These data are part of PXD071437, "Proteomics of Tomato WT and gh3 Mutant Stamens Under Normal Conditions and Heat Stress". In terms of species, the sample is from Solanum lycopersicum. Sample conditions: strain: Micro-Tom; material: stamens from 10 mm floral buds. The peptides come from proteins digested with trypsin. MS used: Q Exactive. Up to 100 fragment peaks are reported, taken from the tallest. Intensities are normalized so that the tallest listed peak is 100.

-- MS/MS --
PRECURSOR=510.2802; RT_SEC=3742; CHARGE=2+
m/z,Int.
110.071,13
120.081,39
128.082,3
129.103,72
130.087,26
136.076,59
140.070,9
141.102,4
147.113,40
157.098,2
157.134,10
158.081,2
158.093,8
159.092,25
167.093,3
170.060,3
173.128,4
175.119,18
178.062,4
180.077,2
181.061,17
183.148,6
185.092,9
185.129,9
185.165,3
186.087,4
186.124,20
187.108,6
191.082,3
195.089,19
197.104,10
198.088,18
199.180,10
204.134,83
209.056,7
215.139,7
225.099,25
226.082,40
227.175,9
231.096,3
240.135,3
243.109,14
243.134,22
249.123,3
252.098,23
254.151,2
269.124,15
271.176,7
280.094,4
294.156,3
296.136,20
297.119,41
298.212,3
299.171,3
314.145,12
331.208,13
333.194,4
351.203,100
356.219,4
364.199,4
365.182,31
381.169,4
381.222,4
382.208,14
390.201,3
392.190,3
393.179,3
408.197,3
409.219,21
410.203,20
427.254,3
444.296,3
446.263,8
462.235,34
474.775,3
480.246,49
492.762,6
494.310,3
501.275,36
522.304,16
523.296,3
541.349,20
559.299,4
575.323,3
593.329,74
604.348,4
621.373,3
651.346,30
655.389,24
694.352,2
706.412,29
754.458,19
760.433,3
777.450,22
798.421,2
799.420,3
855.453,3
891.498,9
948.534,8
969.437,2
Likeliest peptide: QNALLEFGK, probability 0.99
Formula: C46H74N12O14 | Mass error: +1.1 ppm | Matched intensity: 66% | Bonds covered: 8 of 8 | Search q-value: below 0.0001 | Source protein: Cysteine proteinase inhibitor (STC, Q9SE08) | Residues: 30-38 | Protein's organism: Solanum lycopersicum | Precursor neutral mass: 1018.546 Da | Order not shown by the fragments: none
What each peak is:
F immonium: 120.081
y1-H2O: 129.103
y1-NH3: 130.087
y1: 147.113
internal-AL-CO: 157.134
internal-NA-CO: 158.093
internal-AL: 185.129
internal-NA: 186.087
y2-H2O: 186.124
y2-NH3: 187.108
internal-LL-CO: 199.180
y2: 204.134
internal-LE-CO: 215.139
b2-H2O: 225.099
b2-NH3: 226.082
internal-LL: 227.175
b2: 243.109
internal-LE: 243.134
b3-H2O: 296.136
b3-NH3: 297.119
internal-ALL: 298.212
internal-NAL: 299.171
b3: 314.145
y3-H2O: 333.194
y3: 351.203
internal-LLE: 356.219
internal-LEF: 390.201
b4-H2O: 409.219
b4-NH3: 410.203
internal-ALLE: 427.254
y4-H2O: 462.235
y4: 480.246
precursor-H2O++: 501.275
b5-H2O: 522.304
y5-H2O: 575.323
y5: 593.329
b6-H2O: 651.346
y6: 706.412
y7: 777.450
b7-H2O: 798.421
y8: 891.498